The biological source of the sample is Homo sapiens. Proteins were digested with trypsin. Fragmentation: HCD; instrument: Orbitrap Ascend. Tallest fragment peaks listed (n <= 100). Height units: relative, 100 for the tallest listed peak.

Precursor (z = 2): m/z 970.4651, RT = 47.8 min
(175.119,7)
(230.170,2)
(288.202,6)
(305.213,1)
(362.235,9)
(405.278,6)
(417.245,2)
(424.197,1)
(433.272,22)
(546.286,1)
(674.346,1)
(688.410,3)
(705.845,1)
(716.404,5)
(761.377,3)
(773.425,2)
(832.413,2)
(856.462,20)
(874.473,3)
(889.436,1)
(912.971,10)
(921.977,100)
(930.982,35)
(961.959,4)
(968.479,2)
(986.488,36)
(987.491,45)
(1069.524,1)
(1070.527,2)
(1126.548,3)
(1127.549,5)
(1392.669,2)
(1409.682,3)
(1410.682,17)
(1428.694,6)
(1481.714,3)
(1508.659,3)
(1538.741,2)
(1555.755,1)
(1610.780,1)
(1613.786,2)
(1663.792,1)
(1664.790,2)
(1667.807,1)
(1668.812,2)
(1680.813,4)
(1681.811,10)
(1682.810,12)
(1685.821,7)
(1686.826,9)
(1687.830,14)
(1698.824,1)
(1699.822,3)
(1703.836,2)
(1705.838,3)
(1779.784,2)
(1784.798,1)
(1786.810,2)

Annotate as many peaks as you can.
- y1 +R, 175.119
- y2 +L, 288.202
- y3 +E, 417.245
- y4 +E, 546.286
- y5 +Q, 674.346
- y6 +S, 761.377
- y7 +A, 832.413
- y8 +G, 889.436
- y9 +P, 986.488
- b1 +[TMTpro]-G, 362.235
- b2 +A, 433.272
- b4 +PW, 716.404
- b5 +G, 773.425
- y9-H2O, 968.479
- y10-H3PO4, 1069.524
- y11-H3PO4, 1126.548
- y13-H3PO4, 1409.682
- b6-H3PO4, 856.462
- a2, 405.278
- a4, 688.410
- parent-NH3++, 961.959
- cleaved tag, 305.213

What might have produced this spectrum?
1. [TMTpro]-GAPWGT[Phospho]PGASQEELR (99%)

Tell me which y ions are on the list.
y1, y2, y3, y4, y5, y6, y7, y8 and y9.

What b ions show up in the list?
b1, b2, b4 and b5.

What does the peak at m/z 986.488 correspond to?
The peak at m/z 986.488 comes from y9, that is, the last 9 residues (PGASQEELR), charge 1+.

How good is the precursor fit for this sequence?
The deviation from the calculated m/z of 970.4653 is -0.3 ppm.